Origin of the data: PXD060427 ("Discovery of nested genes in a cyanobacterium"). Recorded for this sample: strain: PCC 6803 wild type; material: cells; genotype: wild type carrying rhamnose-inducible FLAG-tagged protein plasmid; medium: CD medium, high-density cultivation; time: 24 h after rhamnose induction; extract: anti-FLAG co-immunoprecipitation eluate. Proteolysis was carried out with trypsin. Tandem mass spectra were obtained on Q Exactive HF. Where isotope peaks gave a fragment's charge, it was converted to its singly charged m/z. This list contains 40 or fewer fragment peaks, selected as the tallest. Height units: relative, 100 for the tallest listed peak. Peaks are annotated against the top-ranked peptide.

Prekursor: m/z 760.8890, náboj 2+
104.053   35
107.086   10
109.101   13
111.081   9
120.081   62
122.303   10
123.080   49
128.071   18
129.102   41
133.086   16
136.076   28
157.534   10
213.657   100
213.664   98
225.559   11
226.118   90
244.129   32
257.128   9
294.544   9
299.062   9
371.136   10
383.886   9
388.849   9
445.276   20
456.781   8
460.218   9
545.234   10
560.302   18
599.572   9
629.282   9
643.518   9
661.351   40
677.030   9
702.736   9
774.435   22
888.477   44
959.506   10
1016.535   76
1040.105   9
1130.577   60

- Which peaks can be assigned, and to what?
  imm(F): 120.081
y1-H2O: 129.102
b3-H2O: 226.118
b3: 244.129
y4: 445.276
b6-NH3: 545.234
y5: 560.302
y6: 661.351
y7: 774.435
y8: 888.477
y9: 959.506
y10: 1016.535
y11: 1130.577

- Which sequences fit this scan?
  GSVFNGANLTDANLK
Reliability: high, 99%
Other possibilities: nothing close

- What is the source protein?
  Sll0577 protein (sll0577, P74725), residues 76 to 90.

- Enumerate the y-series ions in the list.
  y4, y5, y6, y7, y8, y9, y10 and y11.

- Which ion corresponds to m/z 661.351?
  It is y6 at m/z 661.351: the last 6 residues (TDANLK), charge 1+.